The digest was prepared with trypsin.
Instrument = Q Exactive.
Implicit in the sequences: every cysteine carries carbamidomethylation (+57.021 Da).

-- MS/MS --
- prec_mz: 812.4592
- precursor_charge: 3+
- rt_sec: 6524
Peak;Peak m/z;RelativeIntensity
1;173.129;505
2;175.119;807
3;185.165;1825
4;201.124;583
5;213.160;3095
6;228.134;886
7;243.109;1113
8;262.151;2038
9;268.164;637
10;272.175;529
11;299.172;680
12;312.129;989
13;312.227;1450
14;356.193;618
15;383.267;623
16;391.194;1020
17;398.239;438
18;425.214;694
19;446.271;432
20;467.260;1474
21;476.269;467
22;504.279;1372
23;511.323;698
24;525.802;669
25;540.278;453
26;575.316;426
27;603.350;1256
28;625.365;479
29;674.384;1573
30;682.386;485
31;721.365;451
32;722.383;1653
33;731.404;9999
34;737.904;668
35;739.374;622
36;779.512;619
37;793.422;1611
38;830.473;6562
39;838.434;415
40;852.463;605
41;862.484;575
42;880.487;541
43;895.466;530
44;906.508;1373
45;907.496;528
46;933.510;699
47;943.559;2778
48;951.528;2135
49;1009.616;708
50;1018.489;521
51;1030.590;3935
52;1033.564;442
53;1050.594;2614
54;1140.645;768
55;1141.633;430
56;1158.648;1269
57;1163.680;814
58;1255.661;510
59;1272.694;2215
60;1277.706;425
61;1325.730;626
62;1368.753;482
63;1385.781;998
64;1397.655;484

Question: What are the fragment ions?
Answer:
175.119 y1 +R
262.151 y2 +S
391.194 y3 +E
504.279 y4 +L
603.350 y5 +V
674.384 y6 +A
731.404 y7 +G
830.473 y8 +V
943.559 y9 +L
1030.590 y10 +S
1158.648 y11 +Q
1272.694 y12 +N
1385.781 y13 +I
213.160 b2 +VL
312.227 b3 +V
383.267 b4 +A
511.323 b5 +Q
625.365 b7 +GG
682.386 b8 +G
880.487 b10 +PT
951.528 b11 +A
1050.594 b12 +V
1163.680 b13 +I
1140.645 y11-H2O
1141.633 y11-NH3
1255.661 y12-NH3
1368.753 y13-NH3
862.484 b10-H2O
933.510 b11-H2O
1033.564 b12-NH3
185.165 a2
173.129 internal-SL-CO
201.124 internal-SL
228.134 internal-IN
243.109 internal-NQ
299.172 internal-VAQ
356.193 internal-INQ
398.239 internal-AVIN

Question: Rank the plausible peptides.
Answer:
#1 VLVAQGGGPTAVINQSLVGAVLESR (prob. 0.99)

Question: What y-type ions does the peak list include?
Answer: y1, y2, y3, y4, y5, y6, y7, y8, y9, y10, y11, y12 and y13.